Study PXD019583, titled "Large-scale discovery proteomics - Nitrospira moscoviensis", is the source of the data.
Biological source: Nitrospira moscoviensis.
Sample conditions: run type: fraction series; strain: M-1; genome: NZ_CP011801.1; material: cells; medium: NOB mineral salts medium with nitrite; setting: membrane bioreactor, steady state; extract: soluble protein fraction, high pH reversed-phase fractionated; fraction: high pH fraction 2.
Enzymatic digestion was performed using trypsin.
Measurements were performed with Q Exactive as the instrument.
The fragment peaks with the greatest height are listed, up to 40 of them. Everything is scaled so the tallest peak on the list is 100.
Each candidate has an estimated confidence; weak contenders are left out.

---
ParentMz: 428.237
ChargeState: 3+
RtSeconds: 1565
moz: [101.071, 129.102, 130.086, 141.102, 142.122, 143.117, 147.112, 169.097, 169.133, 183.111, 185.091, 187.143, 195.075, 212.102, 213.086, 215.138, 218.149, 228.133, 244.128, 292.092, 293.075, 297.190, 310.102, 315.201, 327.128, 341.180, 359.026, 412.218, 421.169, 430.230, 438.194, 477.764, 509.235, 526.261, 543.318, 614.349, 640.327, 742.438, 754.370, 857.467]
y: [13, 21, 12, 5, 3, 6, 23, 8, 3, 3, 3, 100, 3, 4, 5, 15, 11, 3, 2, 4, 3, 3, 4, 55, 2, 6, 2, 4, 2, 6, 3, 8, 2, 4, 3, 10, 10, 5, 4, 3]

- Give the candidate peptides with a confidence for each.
  #1 TLNPDKAIDPAK - confident, 99%

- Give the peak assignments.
  129.102 y1-H2O, 130.086 y1-NH3, 141.102 PA-CO internal, 147.112 y1, 169.097 PA internal, 185.091 PD-CO internal, 187.143 a2, 212.102 NP internal, 213.086 PD internal, 215.138 b2, 218.149 y2, 228.133 LN internal, 244.128 DK internal, 297.190 y3-H2O, 315.201 y3, 327.128 NPD internal, 341.180 PDK internal, 412.218 y4-H2O, 430.230 y4, 477.764 y9^2, 614.349 y6, 640.327 PDKAID internal, 742.438 y7, 857.467 y8